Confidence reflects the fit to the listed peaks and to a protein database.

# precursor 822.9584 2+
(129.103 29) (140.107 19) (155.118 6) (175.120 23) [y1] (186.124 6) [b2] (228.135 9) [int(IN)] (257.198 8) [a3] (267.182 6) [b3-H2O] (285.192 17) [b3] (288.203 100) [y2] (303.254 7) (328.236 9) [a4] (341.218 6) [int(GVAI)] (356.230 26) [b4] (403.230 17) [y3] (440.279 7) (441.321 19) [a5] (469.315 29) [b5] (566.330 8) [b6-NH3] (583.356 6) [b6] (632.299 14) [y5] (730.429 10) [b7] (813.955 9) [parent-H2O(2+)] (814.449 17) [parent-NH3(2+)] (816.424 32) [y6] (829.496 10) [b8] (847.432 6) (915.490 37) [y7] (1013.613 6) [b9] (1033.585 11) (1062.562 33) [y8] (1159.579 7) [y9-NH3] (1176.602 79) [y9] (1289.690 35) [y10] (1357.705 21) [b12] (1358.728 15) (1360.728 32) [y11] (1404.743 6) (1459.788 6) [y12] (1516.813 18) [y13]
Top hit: KGVAINFVK[Propionyl]NDDIR
ID confidence: high, 90%
Modifications: propionylation on K9; Chemical formula: C73H121N21O22; Error: +1.7 ppm; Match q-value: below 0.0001; From protein: Eukaryotic initiation factor 4A-III (EIF4A3, P38919); Location: 374-387; Protein's organism: Homo sapiens; Neutral mass: 1643.902 Da; Order taken from the database: N10-D11

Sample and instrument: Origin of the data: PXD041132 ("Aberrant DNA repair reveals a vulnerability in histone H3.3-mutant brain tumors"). Sample source (organism): Homo sapiens. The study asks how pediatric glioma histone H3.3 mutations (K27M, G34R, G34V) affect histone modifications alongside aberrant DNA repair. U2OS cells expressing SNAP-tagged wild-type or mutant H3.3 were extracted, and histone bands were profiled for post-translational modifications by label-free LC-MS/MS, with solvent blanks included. Conditions of this sample: strain: U2OS; material: cells (histone gel bands from total extract). Digestion protease: trypsin. The mass spectrometer used was Q Exactive HF, with HCD as the fragmentation method.